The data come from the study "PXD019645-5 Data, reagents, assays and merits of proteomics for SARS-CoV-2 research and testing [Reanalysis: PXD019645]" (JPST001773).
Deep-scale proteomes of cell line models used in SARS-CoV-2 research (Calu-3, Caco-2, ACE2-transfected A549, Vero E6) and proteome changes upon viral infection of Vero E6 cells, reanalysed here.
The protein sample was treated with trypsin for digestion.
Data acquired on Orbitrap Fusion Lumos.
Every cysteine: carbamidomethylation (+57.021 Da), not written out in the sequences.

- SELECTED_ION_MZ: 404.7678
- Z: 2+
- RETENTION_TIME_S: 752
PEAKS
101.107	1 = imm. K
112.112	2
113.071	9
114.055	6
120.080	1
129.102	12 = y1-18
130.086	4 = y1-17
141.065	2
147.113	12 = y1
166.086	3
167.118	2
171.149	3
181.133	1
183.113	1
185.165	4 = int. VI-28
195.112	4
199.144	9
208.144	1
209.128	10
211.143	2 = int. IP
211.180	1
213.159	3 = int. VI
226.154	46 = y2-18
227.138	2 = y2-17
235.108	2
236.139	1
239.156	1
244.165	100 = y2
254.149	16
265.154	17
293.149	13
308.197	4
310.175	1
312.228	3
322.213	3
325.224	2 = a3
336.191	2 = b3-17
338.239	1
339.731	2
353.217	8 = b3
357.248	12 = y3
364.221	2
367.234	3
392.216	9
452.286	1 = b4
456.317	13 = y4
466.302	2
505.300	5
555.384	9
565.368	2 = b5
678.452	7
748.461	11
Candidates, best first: {"[-17.0265]-QIKVIPK": "95%"}
Elemental formula: C39H69N9O9 | Precursor error: -1.0 ppm | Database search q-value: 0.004